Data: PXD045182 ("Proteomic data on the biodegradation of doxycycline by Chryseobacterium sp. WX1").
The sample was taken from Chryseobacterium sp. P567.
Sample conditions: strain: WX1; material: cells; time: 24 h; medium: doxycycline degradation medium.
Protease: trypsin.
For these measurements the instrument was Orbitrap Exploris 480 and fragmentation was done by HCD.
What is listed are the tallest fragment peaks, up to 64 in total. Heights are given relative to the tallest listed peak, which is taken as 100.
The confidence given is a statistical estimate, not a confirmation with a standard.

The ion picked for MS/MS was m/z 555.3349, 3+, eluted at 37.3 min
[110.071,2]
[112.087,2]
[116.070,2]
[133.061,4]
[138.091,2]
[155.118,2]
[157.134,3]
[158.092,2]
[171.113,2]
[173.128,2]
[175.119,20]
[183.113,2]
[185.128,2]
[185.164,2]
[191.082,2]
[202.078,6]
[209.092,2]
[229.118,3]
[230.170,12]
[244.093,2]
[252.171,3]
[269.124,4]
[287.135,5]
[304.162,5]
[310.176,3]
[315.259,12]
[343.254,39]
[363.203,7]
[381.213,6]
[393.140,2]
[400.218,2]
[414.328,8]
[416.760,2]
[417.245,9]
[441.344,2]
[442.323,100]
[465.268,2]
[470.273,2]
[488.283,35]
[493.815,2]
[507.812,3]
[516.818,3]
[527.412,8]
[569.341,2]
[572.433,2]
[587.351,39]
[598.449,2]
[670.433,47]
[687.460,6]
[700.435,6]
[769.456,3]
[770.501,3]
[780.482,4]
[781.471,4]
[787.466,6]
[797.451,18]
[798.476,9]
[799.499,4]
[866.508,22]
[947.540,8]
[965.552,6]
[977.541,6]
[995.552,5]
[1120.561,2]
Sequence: (+229.16)-IVIDQPS(-18.01)IVAIER - 70%; something else - 30%
Precursor neutral mass: 1662.983 Da
Identified fragments:
[110.071,2] = none
[112.087,2] = imm R-17
[116.070,2] = none
[133.061,4] = none
[138.091,2] = none
[155.118,2] = S(-18.01)I-28 internal
[157.134,3] = AI-28 internal
[158.092,2] = y1-17
[171.113,2] = VA internal
[173.128,2] = none
[175.119,20] = y1
[183.113,2] = S(-18.01)I internal
[185.128,2] = AI internal
[185.164,2] = none
[191.082,2] = none
[202.078,6] = none
[209.092,2] = none
[229.118,3] = ID internal
[230.170,12] = whole tag
[244.093,2] = DQ internal
[252.171,3] = none
[269.124,4] = none
[287.135,5] = y2-17
[304.162,5] = y2
[310.176,3] = none
[315.259,12] = a1
[343.254,39] = b1
[363.203,7] = none
[381.213,6] = none
[393.140,2] = none
[400.218,2] = y3-17
[414.328,8] = a2
[416.760,2] = none
[417.245,9] = y3
[441.344,2] = none
[442.323,100] = b2
[465.268,2] = none
[470.273,2] = y4-18
[488.283,35] = y4
[493.815,2] = none
[507.812,3] = none
[516.818,3] = none
[527.412,8] = a3
[569.341,2] = y5-18
[572.433,2] = none
[587.351,39] = y5
[598.449,2] = none
[670.433,47] = b4
[687.460,6] = none
[700.435,6] = y6
[769.456,3] = y7
[770.501,3] = none
[780.482,4] = b5-18
[781.471,4] = b5-17
[787.466,6] = none
[797.451,18] = none
[798.476,9] = none
[799.499,4] = none
[866.508,22] = y8
[947.540,8] = b7-17
[965.552,6] = none
[977.541,6] = y9-17
[995.552,5] = none
[1120.561,2] = none